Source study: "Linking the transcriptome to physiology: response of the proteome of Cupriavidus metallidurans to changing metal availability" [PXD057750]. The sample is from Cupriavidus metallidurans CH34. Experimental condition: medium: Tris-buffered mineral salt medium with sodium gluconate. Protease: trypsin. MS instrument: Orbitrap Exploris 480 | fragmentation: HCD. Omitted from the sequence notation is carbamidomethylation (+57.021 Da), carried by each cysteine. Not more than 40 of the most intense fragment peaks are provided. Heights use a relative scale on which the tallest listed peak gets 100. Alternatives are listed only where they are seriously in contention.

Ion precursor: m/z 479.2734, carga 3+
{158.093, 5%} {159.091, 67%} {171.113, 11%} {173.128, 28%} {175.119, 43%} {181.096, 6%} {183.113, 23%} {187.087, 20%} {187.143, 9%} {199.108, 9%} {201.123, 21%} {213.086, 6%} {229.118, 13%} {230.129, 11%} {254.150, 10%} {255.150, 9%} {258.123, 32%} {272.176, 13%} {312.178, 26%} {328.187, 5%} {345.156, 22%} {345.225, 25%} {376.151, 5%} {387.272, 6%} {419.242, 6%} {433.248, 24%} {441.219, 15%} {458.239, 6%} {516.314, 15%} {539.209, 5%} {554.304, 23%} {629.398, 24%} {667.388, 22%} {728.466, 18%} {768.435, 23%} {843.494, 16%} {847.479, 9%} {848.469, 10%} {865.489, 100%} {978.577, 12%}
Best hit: LSAWLPTLIEHR
Match probability: 99%
Calculated mass: 1434.7983 Da | Intensity explained: 74% | Bond coverage: 9 of 11 | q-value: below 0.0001 | Protein's organism: Cupriavidus metallidurans | Order not shown by the fragments: L1-S2, A3-W4
Peak identities: {"y1": 175.12, "y2": 312.18, "y3": 441.22, "y4": 554.30, "y5": 667.39, "y6": 768.44, "y7": 865.49, "y7++": 433.25, "y8": 978.58, "b2": 201.12, "b4": 458.24, "y1-NH3": 158.09, "y7-H2O": 847.48, "y7-NH3": 848.47, "b2-H2O": 183.11, "b3-H2O": 254.15, "a2": 173.13, "int(PT-CO)": 171.11, "int(PT-H2O)": 181.10, "int(PT)": 199.11, "int(AW-CO)": 230.13, "int(AW)": 258.12, "int(SAW)": 345.16, "imm. W": 159.09}
Probable co-eluting peptide: LDVLELVR [z=2] - b2 229.12, b3 328.19, y3 387.27, y4 516.31, y5 629.40, y6 728.47, y7 843.49